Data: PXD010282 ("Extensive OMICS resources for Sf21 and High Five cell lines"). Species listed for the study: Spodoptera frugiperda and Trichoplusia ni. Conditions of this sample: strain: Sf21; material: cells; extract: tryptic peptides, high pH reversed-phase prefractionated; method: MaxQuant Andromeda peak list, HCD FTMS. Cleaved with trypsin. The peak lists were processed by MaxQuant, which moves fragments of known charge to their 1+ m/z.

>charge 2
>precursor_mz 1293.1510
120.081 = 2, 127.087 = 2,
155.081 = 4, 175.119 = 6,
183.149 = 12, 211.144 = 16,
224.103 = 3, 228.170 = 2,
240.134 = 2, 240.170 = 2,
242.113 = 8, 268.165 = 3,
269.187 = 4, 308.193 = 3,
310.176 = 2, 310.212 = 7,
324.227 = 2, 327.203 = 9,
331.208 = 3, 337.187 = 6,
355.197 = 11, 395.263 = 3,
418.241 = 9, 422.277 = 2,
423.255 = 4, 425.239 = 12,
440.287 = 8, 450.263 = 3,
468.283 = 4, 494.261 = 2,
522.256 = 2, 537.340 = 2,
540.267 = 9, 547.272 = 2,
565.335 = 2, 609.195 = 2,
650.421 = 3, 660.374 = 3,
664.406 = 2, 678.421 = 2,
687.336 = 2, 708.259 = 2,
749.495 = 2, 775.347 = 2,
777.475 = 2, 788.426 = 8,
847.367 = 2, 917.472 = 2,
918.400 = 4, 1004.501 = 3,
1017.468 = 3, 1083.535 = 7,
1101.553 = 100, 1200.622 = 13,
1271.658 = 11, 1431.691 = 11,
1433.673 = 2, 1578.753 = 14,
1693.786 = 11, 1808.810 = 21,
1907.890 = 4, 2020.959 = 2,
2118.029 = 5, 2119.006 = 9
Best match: LSGPLPLVDDFC(cam)AVPSEQLESGVR
Probability: 99%
Could also be: -
Chemical formula: C113H181N29O38S
Intensity explained: 86%
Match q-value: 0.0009
Organism: Spodoptera frugiperda
Residues whose order the peaks leave open: L1-P4, L19-E20, G22-V23
Annotation: y1 175.119, y3 331.208, y4 418.241, y6 660.374, y7 788.426, y8 917.472, y9 1004.501, y10 1101.553, y11 1200.622, y12 1271.658, y13 1431.691, y14 1578.753, y15 1693.786, y16 1808.810, y17 1907.890, y18 2020.959, y19 2118.029, b4 355.197, b5 468.283, b6 565.335, b7 678.421, y10-H2O 1083.535, b3-H2O 240.134, b4-H2O 337.187, a4 327.203, a5 440.287, a6 537.340, a7 650.421, internal GP-CO 127.087, internal GP 155.081, internal PL-CO 183.149, internal PL 211.144, internal SGP-H2O 224.103, internal SGP 242.113, internal GPL 268.165, internal PLV 310.212, internal LPL 324.227, internal PLVD 425.239, internal PLVDD 540.267, internal PLVDDF 687.336, immonium F 120.081